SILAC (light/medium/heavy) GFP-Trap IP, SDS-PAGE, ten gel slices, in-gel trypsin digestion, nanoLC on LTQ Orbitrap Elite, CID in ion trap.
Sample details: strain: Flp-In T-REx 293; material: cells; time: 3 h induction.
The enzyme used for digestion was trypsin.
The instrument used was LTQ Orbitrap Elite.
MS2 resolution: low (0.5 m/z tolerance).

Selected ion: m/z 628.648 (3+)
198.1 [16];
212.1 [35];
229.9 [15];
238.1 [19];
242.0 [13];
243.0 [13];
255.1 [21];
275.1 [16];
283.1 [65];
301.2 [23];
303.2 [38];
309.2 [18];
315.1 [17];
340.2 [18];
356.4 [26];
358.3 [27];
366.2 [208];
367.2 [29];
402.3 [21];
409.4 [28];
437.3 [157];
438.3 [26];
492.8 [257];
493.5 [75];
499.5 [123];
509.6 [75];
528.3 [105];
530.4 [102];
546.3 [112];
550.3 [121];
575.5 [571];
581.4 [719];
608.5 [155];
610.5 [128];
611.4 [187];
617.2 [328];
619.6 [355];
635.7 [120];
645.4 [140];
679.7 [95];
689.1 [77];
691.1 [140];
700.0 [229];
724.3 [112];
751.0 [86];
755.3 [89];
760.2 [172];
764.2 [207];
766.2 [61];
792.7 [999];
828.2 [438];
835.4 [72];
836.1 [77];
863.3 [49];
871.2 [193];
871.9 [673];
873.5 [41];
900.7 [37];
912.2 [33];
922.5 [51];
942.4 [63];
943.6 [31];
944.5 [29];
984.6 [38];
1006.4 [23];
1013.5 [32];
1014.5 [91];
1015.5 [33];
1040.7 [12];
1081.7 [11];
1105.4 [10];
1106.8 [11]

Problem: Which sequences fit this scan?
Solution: {"AASAGQEPLHNEELAGAGR(+6.02)": "confident, 99%"}

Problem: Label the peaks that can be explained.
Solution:
y15++ 792.7
y17+++ 581.4
y17++ 871.9
y16++ 828.2
y13++ 700.0
y4+ 366.2
y14++ 764.2
b15++ 760.2
y5+ 437.3
y6+ 550.3
y12++ 635.7
b14++ 724.3
b15-H2O++ 751.0
b4-H2O+ 283.1
y9+ 922.5
b3-H2O+ 212.1
y4+ isotope 367.2
b5+ 358.3
y5+ isotope 438.3
b4+ 301.2

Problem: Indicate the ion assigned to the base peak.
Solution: For m/z 792.7, the assignment is y15++: the last 15 residues (GQEPLHNEELAGAGR), charge 2+.

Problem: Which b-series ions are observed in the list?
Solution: b4, b5, b14 and b15.

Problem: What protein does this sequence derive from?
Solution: DDRGK domain-containing protein 1 (DDRGK1, Q96HY6), residues 28 to 46.

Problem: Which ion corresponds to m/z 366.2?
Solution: The signal at m/z 366.2 is annotated y4+: the last 4 residues (GAGR), charge 1+.